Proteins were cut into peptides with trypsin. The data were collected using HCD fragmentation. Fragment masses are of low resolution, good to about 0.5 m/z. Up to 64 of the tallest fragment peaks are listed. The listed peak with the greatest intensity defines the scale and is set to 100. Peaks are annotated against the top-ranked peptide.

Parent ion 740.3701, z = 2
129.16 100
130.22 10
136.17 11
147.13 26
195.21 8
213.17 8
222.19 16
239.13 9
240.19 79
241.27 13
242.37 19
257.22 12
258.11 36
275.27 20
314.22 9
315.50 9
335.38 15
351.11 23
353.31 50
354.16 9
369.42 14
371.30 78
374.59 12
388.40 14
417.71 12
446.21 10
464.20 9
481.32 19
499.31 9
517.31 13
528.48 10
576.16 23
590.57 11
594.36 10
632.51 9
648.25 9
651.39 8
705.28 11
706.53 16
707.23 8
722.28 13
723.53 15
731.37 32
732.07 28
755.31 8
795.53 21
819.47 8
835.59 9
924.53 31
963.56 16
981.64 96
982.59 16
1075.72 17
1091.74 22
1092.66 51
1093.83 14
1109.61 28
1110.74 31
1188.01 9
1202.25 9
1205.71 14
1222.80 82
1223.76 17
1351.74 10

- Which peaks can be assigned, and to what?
  y1 +K = 147.13, y2 +Q = 275.27, y3 +L = 388.40, y4 +E = 517.31, y5 +D = 632.51, y6 +Y = 795.53, y7 +E = 924.53, y8 +G = 981.64, y9 +Q = 1109.61, y10 +L = 1222.80, b2 +EK = 258.11, b3 +L = 371.30, b4 +Q = 499.31, b8 = 963.56, b9 +E = 1092.66, b10 +L = 1205.71, y1-H2O = 129.16, y2-H2O = 257.22, b2-H2O = 240.19, b3-H2O = 353.31, b4-H2O = 481.32, a5 = 528.48, precursor-H2O 2+ = 731.37, imm Y = 136.17, y8 isotope = 982.59, b9 isotope = 1093.83, y10 isotope = 1223.76

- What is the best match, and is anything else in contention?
  EKLQGEYDELQK
Confidence in the match: very strong
Other candidates: nothing close